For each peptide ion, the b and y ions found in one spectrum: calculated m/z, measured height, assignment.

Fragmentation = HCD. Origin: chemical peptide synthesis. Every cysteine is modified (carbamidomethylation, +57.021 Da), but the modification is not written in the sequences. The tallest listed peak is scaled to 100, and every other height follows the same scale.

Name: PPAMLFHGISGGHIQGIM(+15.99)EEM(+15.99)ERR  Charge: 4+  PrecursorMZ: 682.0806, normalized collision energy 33
166.114	24	y2²⁺
175.119	29	y1
195.113	7	b2
266.150	7	b3
331.220	10	y2
368.674	12	y5²⁺
397.190	12	b4
397.705	53	b7²⁺
426.215	100	b8²⁺
482.757	10	b9²⁺
510.274	13	b5
526.273	9	b10²⁺
534.273	5	b16³⁺
583.295	13	b12²⁺
587.938	7	y15³⁺
651.824	17	b13²⁺
655.795	13	y10²⁺
657.343	39	b6
690.327	20	y18³⁺
712.337	17	y11²⁺
739.349	9	y19³⁺
756.020	11	b21³⁺
780.867	8	y12²⁺
794.402	18	b7
809.377	17	y13²⁺
837.888	9	y14²⁺
844.403	8	y22³⁺
851.423	13	b8
876.754	29	y23³⁺
881.404	26	y15²⁺
966.457	35	y17²⁺
1034.986	11	y18²⁺

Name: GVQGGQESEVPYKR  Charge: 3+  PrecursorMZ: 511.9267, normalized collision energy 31
157.097	37	b2
175.119	21	y1
282.169	26	y4²⁺
285.156	13	b3
303.214	3	y2
331.703	14	y5²⁺
342.177	3	b4
396.224	3	y6²⁺
439.740	22	y7²⁺
466.277	6	y3
504.261	22	y8²⁺
563.330	100	y4
568.291	6	y9²⁺
596.801	16	y10²⁺
625.312	90	y11²⁺
662.398	20	y5
680.331	34	b13²⁺
689.341	41	y12²⁺
791.441	12	y6
878.473	26	y7
1007.516	15	y8

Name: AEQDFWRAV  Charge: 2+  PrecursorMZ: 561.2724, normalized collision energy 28
118.086	6	y1
189.123	11	y2
201.087	56	b2
329.146	12	b3
339.690	9	y5²⁺
345.224	42	y3
444.173	11	b4
461.233	19	y7²⁺
467.214	5	b7²⁺
502.733	3	b8²⁺
525.754	1	y8²⁺
531.304	70	y4
591.241	4	b5
678.372	59	y5
777.320	2	b6
793.399	100	y6
921.458	98	y7
933.421	10	b7
1004.458	4	b8
1050.500	3	y8

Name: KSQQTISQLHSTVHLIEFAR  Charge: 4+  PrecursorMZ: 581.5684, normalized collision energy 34
175.119	41	y1
216.134	5	b2
246.156	7	y2
287.153	3	b5²⁺
318.179	2	y5²⁺
344.193	2	b3
387.211	2	b7²⁺
393.224	30	y3
437.239	10	y11³⁺
443.251	16	y7²⁺
451.241	2	b8²⁺
472.251	4	b4
522.267	72	y4
525.946	17	b14³⁺
543.309	3	y9²⁺
546.630	5	y14³⁺
563.641	3	b15³⁺
573.299	18	b5
576.312	14	b10²⁺
601.336	3	b16³⁺
619.828	9	b11²⁺
635.351	100	y5
644.350	3	b17³⁺
655.354	39	y11²⁺
670.352	18	b12²⁺
686.383	11	b6
693.372	5	b18³⁺
703.380	6	y18³⁺
711.896	18	y12²⁺
719.886	24	b13²⁺
732.390	5	y19³⁺
748.435	43	y6
773.415	6	b7
788.416	21	b14²⁺
819.442	22	y14²⁺
875.984	7	y15²⁺
885.494	15	y7
901.474	8	b8
926.507	7	y16²⁺
984.562	4	y8
990.537	3	y17²⁺
1014.558	5	b9
1085.610	7	y9
1172.642	11	y10

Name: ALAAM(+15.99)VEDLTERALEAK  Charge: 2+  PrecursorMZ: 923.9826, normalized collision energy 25
147.113	30	y1
185.128	20	b2
218.150	100	y2
256.166	31	b3
327.203	15	b4
347.193	37	y3
460.277	12	y4
474.238	27	b5
531.314	16	y5
573.307	18	b6
573.312	18	y10²⁺
687.415	12	y6
694.348	29	b13²⁺
702.349	9	b7
750.890	10	b14²⁺
760.885	23	y13²⁺
796.403	33	y14²⁺
815.411	32	b15²⁺
817.376	48	b8
831.922	50	y15²⁺
850.930	14	b16²⁺
888.464	8	y16²⁺
917.505	28	y8
930.460	8	b9
1030.589	62	y9
1145.616	35	y10
1274.659	47	y11
1373.727	27	y12
1387.689	6	b13
1500.773	17	b14
1520.762	18	y13
1591.800	9	y14
1629.815	35	b15

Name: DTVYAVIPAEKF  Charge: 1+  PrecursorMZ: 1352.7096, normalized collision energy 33
217.082	3	b2
294.181	17	y2
316.150	17	b3
423.224	10	y3
479.214	22	b4
494.261	5	y4
550.251	76	b5
591.314	100	y5
649.319	36	b6
704.398	17	y6
762.403	2	b7
803.466	3	y7
874.503	2	y8
1037.567	2	y9